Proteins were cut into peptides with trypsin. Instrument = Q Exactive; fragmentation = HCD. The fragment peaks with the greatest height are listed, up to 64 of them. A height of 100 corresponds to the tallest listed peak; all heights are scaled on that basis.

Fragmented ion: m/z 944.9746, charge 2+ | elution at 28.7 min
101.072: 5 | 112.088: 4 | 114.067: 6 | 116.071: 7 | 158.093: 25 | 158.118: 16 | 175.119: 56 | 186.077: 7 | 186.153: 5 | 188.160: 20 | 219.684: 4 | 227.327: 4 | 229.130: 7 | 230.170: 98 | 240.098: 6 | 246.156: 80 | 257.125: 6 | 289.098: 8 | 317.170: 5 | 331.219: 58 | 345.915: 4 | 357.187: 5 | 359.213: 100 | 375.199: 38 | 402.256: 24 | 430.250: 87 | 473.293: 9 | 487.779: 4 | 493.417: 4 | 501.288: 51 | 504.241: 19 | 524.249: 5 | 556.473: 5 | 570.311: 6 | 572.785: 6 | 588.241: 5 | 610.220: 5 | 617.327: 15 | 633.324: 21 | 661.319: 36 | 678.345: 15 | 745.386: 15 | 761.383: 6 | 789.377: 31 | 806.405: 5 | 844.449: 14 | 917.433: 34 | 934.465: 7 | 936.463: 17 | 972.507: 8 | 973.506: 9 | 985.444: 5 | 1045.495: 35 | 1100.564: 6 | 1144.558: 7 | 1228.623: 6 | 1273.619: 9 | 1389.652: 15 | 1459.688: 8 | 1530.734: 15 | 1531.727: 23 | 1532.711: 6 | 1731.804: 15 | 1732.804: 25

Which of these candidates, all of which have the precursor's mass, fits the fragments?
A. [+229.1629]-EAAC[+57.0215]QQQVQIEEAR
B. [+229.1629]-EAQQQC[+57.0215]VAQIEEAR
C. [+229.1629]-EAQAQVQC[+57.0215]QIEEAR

A, i.e. [+229.1629]-EAAC[+57.0215]QQQVQIEEAR. Counting the matched b and y ions gives 20 for A, 11 for B and 11 for C.

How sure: near certain, 99%
Ion assignments: 359.213: b1 | 230.170: cleaved tag | 430.250: b2 | 246.156: y2 | 331.219: a1 | 175.119: y1 | 501.288: b3 | 375.199: y3 | 661.319: b4 | 1045.495: b7 | 917.433: b6 | 789.377: b5 | 158.093: y1-NH3 | 402.256: a2 | 1531.727: y13 isotope | 633.324: a4 | 504.241: y4 | 936.463: parent-NH3²⁺ | 745.386: y6 | 1530.734: y13 | 617.327: y5 | 844.449: y7 | 973.506: y8 isotope | 473.293: a3 | 289.098: internal C[+57.0215]Q | 1459.688: y12 | 972.507: y8 | 1144.558: b8 | 229.130: y2-NH3 | 1100.564: y9 | 257.125: internal QQ | 761.383: a5 | 1228.623: y10 | 357.187: y3-H2O | 101.072: immonium Q | 112.088: immonium R-NH3